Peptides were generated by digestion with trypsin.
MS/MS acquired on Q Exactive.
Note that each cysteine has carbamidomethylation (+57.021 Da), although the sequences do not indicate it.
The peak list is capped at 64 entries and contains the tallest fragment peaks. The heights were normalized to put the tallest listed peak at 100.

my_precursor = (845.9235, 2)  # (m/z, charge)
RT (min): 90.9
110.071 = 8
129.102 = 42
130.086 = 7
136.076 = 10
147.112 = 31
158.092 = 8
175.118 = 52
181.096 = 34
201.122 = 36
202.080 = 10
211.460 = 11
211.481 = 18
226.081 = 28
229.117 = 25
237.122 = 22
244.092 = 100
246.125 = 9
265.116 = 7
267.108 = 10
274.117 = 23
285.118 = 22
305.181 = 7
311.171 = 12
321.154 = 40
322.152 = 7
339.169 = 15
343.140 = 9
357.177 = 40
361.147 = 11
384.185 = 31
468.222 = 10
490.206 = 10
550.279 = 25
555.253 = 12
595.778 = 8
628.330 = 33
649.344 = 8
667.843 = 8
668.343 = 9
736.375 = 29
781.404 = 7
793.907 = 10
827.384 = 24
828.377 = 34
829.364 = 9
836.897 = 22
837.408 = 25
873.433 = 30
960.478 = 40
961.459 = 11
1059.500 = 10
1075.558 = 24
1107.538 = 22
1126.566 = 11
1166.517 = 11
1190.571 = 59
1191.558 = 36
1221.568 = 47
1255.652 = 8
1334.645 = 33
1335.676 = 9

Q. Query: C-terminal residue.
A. K (lysine).

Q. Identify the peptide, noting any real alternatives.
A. ENILNFSHSVSGTSAK, almost certain, 99%

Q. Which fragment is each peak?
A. 147.112 [y1]; 305.181 [y3]; 550.279 [y6]; 649.344 [y7]; 736.375 [y8]; 873.433 [y9]; 960.478 [y10]; 1107.538 [y11]; 1221.568 [y12]; 1334.645 [y13]; 667.843 [y13^2]; 781.404 [y15^2]; 244.092 [b2]; 357.177 [b3]; 129.102 [y1-H2O]; 130.086 [y1-NH3]; 201.122 [y2-NH3]; 226.081 [b2-H2O]; 339.169 [b3-H2O]; 837.408 [precursor-NH3^2]; 110.071 [imm(H)]; 668.343 [y13^2 isotope]

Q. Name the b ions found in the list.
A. b2 and b3.

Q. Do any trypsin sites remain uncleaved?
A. No.

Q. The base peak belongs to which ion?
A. The signal at m/z 244.092 is annotated b2: the first 2 residues (EN), charge 1+.

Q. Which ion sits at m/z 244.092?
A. The ion b2 gives the peak at m/z 244.092; it corresponds to the first 2 residues (EN), charge 1+.